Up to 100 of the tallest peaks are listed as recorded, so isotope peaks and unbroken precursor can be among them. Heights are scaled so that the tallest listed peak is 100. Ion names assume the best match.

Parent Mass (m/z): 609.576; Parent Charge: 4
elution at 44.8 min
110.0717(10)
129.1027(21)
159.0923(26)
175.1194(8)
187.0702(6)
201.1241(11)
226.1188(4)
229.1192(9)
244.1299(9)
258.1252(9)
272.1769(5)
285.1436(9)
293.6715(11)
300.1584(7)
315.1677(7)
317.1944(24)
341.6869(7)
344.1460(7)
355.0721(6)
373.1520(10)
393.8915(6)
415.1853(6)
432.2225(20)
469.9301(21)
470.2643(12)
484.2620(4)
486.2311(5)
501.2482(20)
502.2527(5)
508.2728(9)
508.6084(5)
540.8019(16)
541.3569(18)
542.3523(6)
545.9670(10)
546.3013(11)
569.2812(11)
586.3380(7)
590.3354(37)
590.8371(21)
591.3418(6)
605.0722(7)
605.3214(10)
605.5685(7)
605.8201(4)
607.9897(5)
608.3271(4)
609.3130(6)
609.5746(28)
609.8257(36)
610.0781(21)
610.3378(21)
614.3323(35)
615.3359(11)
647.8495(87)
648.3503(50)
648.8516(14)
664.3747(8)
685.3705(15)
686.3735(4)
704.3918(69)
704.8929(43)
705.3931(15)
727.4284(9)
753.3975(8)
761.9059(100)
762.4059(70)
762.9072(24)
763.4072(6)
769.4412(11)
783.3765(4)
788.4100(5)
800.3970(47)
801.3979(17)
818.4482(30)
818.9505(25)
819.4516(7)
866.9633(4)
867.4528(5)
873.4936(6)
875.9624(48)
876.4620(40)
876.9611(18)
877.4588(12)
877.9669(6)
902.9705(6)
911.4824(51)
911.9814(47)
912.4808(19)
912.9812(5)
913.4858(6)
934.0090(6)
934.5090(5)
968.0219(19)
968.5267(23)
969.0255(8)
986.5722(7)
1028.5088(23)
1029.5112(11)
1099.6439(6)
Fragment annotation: 175.12 y1, 317.19 y3, 432.22 y4, 569.28 y5, 285.14 y5^2+, 341.69 y6^2+, 484.26 y8^2+, 540.80 y9^2+, 590.34 y10^2+, 393.89 y10^3+, 647.85 y11^2+, 704.39 y12^2+, 469.93 y12^3+, 761.91 y13^2+, 508.27 y13^3+, 818.45 y14^2+, 545.97 y14^3+, 875.96 y15^2+, 911.48 y16^2+, 968.02 y17^2+, 244.13 b2, 315.17 b3, 501.25 b4, 614.33 b5, 685.37 b6, 800.40 b7, 1028.51 b9, 934.01 b16^2+, 753.40 y13-NH3^2+, 866.96 y15-H2O^2+, 867.45 y15-NH3^2+, 902.97 y16-NH3^2+, 226.12 b2-H2O, 783.38 b7-NH3, 586.34 a5, 605.07 p-H2O^4+, 605.32 p-NH3^4+, 609.57 p^4+, 187.07 int(DA), 201.12 int(DL-CO), 229.12 int(DL), 258.13 int(AW), 300.16 int(LAD), 344.15 int(DLD), 373.15 int(DAW), 415.19 int(ADLD), 110.07 imm. H, 159.09 imm. W, 470.26 y12^3+ 13C, 502.25 b4 13C, 508.61 y13^3+ 13C, 546.30 y14^3+ 13C, 590.84 y10^2+ 13C, 591.34 y10^2+ 13C2, 605.57 p-NH3^4+ 13C, 605.82 p-NH3^4+ 13C2, 609.83 p^4+ 13C, 610.08 p^4+ 13C2, 615.34 b5 13C, 648.35 y11^2+ 13C, 648.85 y11^2+ 13C2, 686.37 b6 13C, 704.89 y12^2+ 13C, 705.39 y12^2+ 13C2, 762.41 y13^2+ 13C, 762.91 y13^2+ 13C2, 763.41 y13^2+ 13C3, 801.40 b7 13C, 818.95 y14^2+ 13C, 819.45 y14^2+ 13C2, 876.46 y15^2+ 13C, 876.96 y15^2+ 13C2, 877.46 y15^2+ 13C3, 911.98 y16^2+ 13C, 912.48 y16^2+ 13C2, 912.98 y16^2+ 13C3, 934.51 b16^2+ 13C, 968.53 y17^2+ 13C, 969.03 y17^2+ 13C2, 1029.51 b9 13C
Sequence: KDAWLADLDLDVLRELHDAAR [very high]
Formula: C107H171N31O34
Calculated mass: 2434.2605 Da
Intensity explained: 90%
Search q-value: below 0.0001
Organism: Nitratidesulfovibrio vulgaris
Measured neutral mass: 2434.275 Da

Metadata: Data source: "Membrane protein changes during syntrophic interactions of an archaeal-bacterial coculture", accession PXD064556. Species in the dataset: Nitratidesulfovibrio vulgaris str. Hildenborough and Methanococcus maripaludis S2. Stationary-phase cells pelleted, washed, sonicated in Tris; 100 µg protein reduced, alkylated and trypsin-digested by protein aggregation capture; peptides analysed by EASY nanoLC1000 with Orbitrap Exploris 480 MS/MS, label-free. Sample details: material: whole cells; medium: CCMA medium, anaerobic, 37 °C; time: stationary phase. Proteins were proteolysed with trypsin. MS2 spectra: HCD, acquired on Orbitrap Exploris 480.